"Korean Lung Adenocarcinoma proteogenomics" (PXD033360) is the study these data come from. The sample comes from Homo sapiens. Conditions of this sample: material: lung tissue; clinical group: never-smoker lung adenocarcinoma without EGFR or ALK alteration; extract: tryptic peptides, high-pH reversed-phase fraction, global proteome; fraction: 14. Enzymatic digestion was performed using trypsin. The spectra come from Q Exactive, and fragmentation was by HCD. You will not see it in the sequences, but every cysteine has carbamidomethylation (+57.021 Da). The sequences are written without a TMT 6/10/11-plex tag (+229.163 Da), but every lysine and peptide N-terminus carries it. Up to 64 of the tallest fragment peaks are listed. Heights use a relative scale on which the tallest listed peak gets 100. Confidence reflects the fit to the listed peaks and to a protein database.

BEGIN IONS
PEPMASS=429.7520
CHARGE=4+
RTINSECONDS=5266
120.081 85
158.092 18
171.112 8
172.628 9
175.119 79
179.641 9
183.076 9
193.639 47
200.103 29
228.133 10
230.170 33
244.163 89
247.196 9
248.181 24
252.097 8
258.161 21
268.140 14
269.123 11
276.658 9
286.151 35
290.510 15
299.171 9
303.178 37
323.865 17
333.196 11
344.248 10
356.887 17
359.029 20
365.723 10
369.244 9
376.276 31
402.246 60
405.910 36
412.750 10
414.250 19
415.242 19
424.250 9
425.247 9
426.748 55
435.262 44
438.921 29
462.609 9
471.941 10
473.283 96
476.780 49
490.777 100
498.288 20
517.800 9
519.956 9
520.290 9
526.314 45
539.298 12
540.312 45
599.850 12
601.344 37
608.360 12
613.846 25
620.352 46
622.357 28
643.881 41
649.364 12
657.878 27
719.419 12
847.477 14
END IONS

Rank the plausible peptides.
{"REPTRQVFAVQR": "99%"}

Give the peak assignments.
490.78 b(6)-NH3++
473.28 y(4)+
120.08 F immonium
175.12 y(1)+
402.25 y(3)+
426.75 b(5)-NH3++
193.64 b(1)++
620.35 y(5)+
540.31 b(7)-NH3++
435.26 b(5)++
303.18 y(2)+
601.34 y(10)++
286.15 y(2)-NH3+
230.17 intact tag
438.92 b(9)+++
622.36 b(8)++
657.88 b(9)++
613.85 b(8)-NH3++
258.16 b(2)++
498.29 b(2)-NH3+
415.24 b(8)+++
158.09 y(1)-NH3+
290.51 b(5)+++
847.48 y(7)+
649.36 b(9)-NH3++
719.42 y(6)+
333.20 b(6)+++
228.13 int(QV)
471.94 b(10)+++
299.17 int(AVQ)
425.25 precursor-H2O++++
171.11 int(AV)

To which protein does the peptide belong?
Neutrophil elastase (ELANE, P08246), residues 92 to 103.

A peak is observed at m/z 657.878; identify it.
m/z 657.878, ion b(9)++, the first 9 residues (REPTRQVFA), charge 2+.

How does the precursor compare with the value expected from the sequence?
Calculated m/z 429.7521 implies an error of -0.3 ppm.